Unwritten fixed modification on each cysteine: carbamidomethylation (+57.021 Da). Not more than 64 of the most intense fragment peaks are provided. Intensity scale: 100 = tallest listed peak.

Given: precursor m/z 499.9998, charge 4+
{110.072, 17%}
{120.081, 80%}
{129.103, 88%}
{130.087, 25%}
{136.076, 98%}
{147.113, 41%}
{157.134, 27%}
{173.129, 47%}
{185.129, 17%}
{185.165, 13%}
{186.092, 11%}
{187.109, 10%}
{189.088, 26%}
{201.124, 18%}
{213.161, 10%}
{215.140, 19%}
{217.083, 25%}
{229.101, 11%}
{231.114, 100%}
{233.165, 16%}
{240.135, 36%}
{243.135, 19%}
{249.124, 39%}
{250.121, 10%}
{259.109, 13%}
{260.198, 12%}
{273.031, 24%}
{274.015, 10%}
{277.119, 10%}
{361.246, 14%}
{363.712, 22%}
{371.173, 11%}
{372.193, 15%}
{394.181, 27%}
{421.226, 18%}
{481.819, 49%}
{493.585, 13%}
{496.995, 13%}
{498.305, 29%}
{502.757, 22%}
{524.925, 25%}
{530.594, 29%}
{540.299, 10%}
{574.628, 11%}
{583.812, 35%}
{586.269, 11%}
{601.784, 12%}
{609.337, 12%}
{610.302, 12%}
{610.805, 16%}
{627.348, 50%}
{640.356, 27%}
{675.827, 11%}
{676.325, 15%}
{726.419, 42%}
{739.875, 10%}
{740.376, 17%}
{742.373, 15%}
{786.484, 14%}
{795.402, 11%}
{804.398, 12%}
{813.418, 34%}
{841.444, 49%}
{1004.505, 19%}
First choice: Q[+0.9840]EFIKMTNYDVEHTIK
Conf.: 0.85
Also possible: Q[+0.9840]FEIKMTNYDVEHTIK (prob. 0.05); QEFIKMTN[+0.9840]YDVEHTIK (prob. 0.05)
Chemical formula: C89H137N21O29S; Calculated monoisotopic mass: 1995.9612 Da; Explained intensity: 46%; Backbone bonds with an ion: 11 of 15; From protein: Annexin A6 (ANXA6, P08133); Position in protein: 564-579; Protein's organism: Homo sapiens; Neutral mass: 1995.970 Da; Stretches of unproven order: Q1-I4, T7-N8
Marked peaks under the best match:
mz,ion
110.072,immonium H
120.081,immonium F
129.103,y1-H2O
130.087,y1-NH3
136.076,immonium Y
147.113,y1
260.198,y2
361.246,y3
363.712,y6 2+
421.226,y7 2+
493.585,y12 3+
498.305,y4
502.757,y8 2+
601.784,y10-NH3 2+
609.337,y5-H2O
610.302,y10 2+
610.805,y10 2+ isotope
627.348,y5
675.827,y11 2+
676.325,y11 2+ isotope
726.419,y6
739.875,y12 2+
740.376,y12 2+ isotope
841.444,y7
1004.505,y8

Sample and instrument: The sample derives from Homo sapiens. Tandem mass spectra were obtained by HCD.